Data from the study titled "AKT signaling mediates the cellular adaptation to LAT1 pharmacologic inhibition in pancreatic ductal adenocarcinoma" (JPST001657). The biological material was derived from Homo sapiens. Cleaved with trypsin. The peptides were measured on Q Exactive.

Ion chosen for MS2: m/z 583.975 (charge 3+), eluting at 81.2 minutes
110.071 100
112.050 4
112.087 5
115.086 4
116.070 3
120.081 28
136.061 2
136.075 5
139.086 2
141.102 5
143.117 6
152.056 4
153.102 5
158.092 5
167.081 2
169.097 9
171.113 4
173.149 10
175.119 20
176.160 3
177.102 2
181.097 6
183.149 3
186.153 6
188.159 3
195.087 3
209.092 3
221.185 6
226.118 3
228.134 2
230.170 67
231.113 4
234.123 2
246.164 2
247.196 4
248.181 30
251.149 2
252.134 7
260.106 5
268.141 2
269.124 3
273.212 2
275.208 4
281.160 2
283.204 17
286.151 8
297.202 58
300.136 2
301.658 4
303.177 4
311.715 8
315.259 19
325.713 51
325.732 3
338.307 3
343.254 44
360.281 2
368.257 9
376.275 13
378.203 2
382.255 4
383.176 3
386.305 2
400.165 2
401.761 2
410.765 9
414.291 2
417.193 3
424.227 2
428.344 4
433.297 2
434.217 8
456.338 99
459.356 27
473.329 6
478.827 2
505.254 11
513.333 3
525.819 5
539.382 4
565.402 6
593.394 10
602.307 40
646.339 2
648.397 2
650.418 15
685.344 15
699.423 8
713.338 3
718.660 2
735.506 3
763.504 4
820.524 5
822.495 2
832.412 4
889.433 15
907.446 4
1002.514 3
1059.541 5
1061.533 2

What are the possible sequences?
#1 [TMT6plex]-ILHGLGFT[Phospho]PAMQR | confident

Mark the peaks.
  175.119 y1+ +R
  303.177 y2+ +Q
  434.217 y3+ +M
  505.254 y4+ +A
  602.307 y5+ +P
  301.658 y5++
  343.254 b1+ +[TMT6plex]-I
  456.338 b2+ +L
  593.394 b3+ +H
  297.202 b3++
  650.418 b4+ +G
  325.713 b4++
  763.504 b5+ +L
  382.255 b5++
  820.524 b6+ +G
  410.765 b6++
  158.092 y1-NH3+
  286.151 y2-NH3+
  417.193 y3-NH3+
  685.344 y6-H3PO4+
  832.412 y7-H3PO4+
  889.433 y8-H3PO4+
  1002.514 y9-H3PO4+
  1059.541 y10-H3PO4+
  401.761 b6-H2O++
  525.819 b8-H3PO4++
  315.259 a1+
  428.344 a2+
  565.402 a3+
  735.506 a5+
  141.102 int(PA-CO)
  143.117 int(GL-CO)
  169.097 int(PA)
  171.113 int(GL)
  195.087 int(HG)
  228.134 int(GLG)
  251.149 int(LH)
  260.106 int(MQ)
  300.136 int(PAM)
  110.071 imm. H
  112.087 imm. R-NH3
  120.081 imm. F
  230.170 cleaved tag

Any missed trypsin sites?
The peptide contains none.

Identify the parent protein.
ATP-binding cassette sub-family F member 2 (ABCF2, Q9UG63), residues 211 to 223.

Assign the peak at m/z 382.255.
mz=382.255; ion=b5++; description=the first 5 residues (ILHGL), charge 2+